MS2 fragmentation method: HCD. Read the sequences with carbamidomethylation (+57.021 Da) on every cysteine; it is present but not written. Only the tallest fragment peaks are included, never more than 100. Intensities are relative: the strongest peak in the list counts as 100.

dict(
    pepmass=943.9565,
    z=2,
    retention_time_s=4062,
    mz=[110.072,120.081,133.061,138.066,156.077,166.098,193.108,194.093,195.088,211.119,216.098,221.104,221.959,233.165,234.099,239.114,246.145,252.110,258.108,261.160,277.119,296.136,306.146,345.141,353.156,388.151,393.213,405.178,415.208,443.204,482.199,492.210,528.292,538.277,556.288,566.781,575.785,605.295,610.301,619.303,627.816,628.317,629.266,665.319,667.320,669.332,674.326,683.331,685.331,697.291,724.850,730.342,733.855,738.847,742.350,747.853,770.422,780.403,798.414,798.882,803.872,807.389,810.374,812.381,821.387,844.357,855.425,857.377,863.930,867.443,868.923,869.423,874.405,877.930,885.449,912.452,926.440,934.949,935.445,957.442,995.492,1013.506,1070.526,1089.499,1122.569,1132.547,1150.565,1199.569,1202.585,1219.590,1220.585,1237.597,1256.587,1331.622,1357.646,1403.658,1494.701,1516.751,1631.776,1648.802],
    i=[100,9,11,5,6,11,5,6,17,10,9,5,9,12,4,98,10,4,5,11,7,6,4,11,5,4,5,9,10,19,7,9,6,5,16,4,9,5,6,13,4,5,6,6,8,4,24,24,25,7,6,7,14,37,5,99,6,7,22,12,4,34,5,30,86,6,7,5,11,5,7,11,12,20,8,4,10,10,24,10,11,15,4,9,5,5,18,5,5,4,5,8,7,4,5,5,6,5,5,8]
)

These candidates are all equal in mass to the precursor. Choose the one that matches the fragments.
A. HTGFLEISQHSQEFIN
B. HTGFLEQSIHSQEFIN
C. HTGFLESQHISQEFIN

Option A: HTGFLEISQHSQEFIN. Number of matched b and y ions: 25 for A, 22 for B and 20 for C.

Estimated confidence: 99%
Fragment matches: 110.072: imm(H), 120.081: imm(F), 133.061: y1, 211.119: a2, 216.098: internal SQ, 221.104: b2-H2O, 233.165: internal FL-CO, 239.114: b2, 246.145: y2, 258.108: internal QE, 261.160: internal FL, 277.119: internal EF, 296.136: b3, 306.146: internal TGF, 345.141: internal SQE, 353.156: internal SQH, 393.213: y3, 405.178: internal QEF, 415.208: a4, 443.204: b4, 482.199: internal HSQE, 492.210: internal SQEF, 528.292: a5, 538.277: b5-H2O, 556.288: b5, 566.781: b10-H2O++, 575.785: b10++, 610.301: b11-H2O++, 619.303: b11++, 667.320: b6-H2O, 674.326: b12-H2O++, 683.331: b12++, 685.331: b6, 738.847: b13-H2O++, 747.853: b13++, 770.422: a7, 780.403: b7-H2O, 798.414: b7, 812.381: b14-H2O++, 821.387: b14++, 857.377: y7-NH3, 867.443: b8-H2O, 868.923: b15-H2O++, 869.423: b15-NH3++, 874.405: y7, 877.930: b15++, 885.449: b8, 934.949: precursor-H2O++, 935.445: precursor-NH3++, 995.492: b9-H2O, 1013.506: b9, 1089.499: y9, 1122.569: a10, 1132.547: b10-H2O, 1150.565: b10, 1202.585: y10, 1219.590: b11-H2O, 1220.585: b11-H2O isotope, 1237.597: b11, 1331.622: y11, 1494.701: b13, 1631.776: y14-NH3, 1648.802: y14